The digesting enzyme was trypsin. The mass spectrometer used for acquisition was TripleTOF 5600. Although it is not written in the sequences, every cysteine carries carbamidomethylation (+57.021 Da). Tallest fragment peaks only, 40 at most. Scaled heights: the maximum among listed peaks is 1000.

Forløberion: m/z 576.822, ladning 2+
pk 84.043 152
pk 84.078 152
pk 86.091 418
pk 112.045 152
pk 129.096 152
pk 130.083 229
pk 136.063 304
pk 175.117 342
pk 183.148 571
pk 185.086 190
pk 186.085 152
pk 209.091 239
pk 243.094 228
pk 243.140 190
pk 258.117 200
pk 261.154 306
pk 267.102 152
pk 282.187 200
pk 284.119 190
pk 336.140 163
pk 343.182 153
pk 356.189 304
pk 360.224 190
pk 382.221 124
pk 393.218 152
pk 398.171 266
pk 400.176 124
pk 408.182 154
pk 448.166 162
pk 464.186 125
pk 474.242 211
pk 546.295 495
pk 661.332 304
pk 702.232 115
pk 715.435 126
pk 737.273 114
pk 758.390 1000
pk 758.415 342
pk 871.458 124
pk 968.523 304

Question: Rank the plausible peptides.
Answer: {"ALPIPDANVSR": "99%"}

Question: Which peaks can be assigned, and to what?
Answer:
758.39 y7
546.30 y5
175.12 y1
661.33 y6
968.52 y9
398.17 internal PDAN
871.46 y8